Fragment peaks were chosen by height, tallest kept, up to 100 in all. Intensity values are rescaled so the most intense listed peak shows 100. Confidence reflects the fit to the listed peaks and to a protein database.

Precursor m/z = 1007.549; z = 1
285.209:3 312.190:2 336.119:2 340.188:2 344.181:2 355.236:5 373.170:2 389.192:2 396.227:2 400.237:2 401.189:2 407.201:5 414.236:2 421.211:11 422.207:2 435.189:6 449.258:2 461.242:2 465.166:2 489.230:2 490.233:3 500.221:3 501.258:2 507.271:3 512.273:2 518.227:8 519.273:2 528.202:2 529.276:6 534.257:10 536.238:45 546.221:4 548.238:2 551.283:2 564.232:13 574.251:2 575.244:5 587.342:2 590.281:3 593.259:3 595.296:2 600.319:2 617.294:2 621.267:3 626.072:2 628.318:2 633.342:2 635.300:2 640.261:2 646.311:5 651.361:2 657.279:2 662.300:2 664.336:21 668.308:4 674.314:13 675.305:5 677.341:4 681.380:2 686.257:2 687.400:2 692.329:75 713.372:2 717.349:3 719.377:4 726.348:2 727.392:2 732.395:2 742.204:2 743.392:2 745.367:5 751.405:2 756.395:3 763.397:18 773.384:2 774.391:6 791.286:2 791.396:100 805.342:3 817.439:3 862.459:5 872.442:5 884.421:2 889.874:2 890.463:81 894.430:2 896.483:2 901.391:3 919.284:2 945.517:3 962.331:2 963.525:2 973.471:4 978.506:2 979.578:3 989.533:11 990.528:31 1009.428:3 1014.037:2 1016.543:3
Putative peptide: KEYDGVVVV, probability 0.99
Chemical formula: C46H74N10O15
Monoisotopic mass: 1006.5335 Da
Explained intensity: 64%
Backbone bonds with an ion: 6 of 8
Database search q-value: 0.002
Organism: Homo sapiens
Measured neutral mass: 1006.542 Da
Residues whose order the peaks leave open: K1-Y3
Ion assignments: 587.342 is y(6) | 421.211 is b(3) +KEY | 536.238 is b(4) +D | 593.259 is b(5) +G | 692.329 is b(6) +V | 791.396 is b(7) +V | 890.463 is b(8) +V | 732.395 is y(7)-18 | 518.227 is b(4)-18 | 575.244 is b(5)-18 | 674.314 is b(6)-18 | 675.305 is b(6)-17 | 773.384 is b(7)-18 | 664.336 is a(6) | 763.397 is a(7) | 862.459 is a(8) | 989.533 is parent-18 | 336.119 is int YDG | 355.236 is int GVVV | 435.189 is int YDGV | 465.166 is int EYDG | 422.207 is b(3) iso1

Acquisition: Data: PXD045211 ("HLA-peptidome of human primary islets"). The biological source of the sample is Homo sapiens. The sample: material: pancreatic islets; clinical group: non-diabetic donor; treatment: none (untreated); extract: HLA class I-bound peptides (W6/32 immunoprecipitation). Measurement was carried out with no protease digestion. What were the spectra measured on? timsTOF SCP.